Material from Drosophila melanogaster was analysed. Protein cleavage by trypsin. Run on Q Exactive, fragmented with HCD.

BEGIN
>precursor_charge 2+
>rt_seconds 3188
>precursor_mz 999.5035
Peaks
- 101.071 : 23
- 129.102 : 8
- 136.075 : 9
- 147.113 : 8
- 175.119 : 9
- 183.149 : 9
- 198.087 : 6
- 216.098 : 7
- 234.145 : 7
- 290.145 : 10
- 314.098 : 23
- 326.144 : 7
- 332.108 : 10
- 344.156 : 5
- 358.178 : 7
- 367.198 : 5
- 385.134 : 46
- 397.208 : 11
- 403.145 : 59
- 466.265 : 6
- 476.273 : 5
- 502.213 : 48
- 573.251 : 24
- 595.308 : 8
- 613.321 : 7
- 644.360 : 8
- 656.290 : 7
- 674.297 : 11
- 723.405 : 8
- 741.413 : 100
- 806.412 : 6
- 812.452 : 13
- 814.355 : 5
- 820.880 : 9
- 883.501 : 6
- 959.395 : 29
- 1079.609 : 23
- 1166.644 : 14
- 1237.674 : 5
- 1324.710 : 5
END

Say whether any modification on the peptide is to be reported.
Modified: yes (acetylation on the N-terminus).

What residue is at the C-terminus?
It is lysine (K).

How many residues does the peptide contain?
The peptide is 21 residues long.

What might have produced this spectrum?
(ac)-SDSAVATSASPVAAPPATVEK, high

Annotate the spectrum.
129.102 y1-H2O | 147.113 y1 | 314.098 b3-H2O | 332.108 b3 | 367.198 int. PPAT | 385.134 b4-H2O | 403.145 b4 | 466.265 int. PPATV | 476.273 y4 | 502.213 b5 | 573.251 b6 | 595.308 int. PPATVE | 644.360 y6 | 656.290 b7-H2O | 674.297 b7 | 723.405 y7-H2O | 741.413 y7 | 812.452 y8 | 814.355 b9-H2O | 1079.609 y11 | 1166.644 y12 | 1237.674 y13 | 1324.710 y14

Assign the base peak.
m/z 741.413: y7, the last 7 residues (PPATVEK), charge 1+.

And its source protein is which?
Histone H1 (His1, P02255), residues 2 to 22 (other genes whose proteins hold it: 5).